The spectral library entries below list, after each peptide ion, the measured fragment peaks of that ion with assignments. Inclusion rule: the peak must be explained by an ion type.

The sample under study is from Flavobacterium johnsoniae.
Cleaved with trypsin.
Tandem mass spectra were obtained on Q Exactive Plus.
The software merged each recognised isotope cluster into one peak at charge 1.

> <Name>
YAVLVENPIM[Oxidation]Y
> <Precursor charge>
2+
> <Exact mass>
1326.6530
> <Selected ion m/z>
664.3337
# ProductMz, norm. int., Ion
235.108, 1000, b2
136.075, 813, Y immonium
329.117, 696, y2
334.174, 636, b3
265.118, 501, y2-CH4SO
207.113, 440, a2
539.249, 376, y4
183.149, 366, int. PI-CO
447.258, 357, b4
358.178, 227, int. PIM[Oxidation]
182.081, 175, y1
185.165, 145, int. VL-CO
213.159, 139, int. VL
211.144, 122, int. PI
Est. probability: 0.99

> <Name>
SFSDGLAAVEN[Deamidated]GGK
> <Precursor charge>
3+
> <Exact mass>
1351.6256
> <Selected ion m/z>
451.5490
# ProductMz, norm. int., Ion
120.081, 1000, F immonium
129.102, 691, y1-H2O
505.226, 605, y5
261.156, 534, y3
376.182, 458, y4
147.113, 423, y1
675.326, 355, y7
604.297, 350, y6
207.113, 316, a2
260.087, 238, int. SDG
130.086, 151, y1-NH3
229.118, 116, int. VE
201.123, 111, int. VE-CO
Est. probability: 0.99

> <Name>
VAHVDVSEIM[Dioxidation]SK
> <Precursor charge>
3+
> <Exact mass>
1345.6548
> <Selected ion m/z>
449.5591
# ProductMz, norm. int., Ion
522.266, 1000, b5
510.258, 805, y4
397.175, 678, y3
129.102, 477, y1-H2O
308.171, 472, b3
726.332, 441, y6
639.300, 419, y5
234.145, 391, y2
147.113, 281, y1
352.160, 256, int. HVD
110.071, 193, H immonium
102.055, 185, E immonium
423.196, 151, int. AHVD
130.086, 131, y1-NH3
690.356, 94, b7-H2O
143.118, 71, a2
494.268, 70, a5
216.134, 62, y2-H2O
261.636, 62, b5²⁺
290.158, 49, b3-H2O
520.252, 48, y9²⁺
708.324, 46, y6-H2O
504.258, 34, b5-H2O
Est. probability: 0.90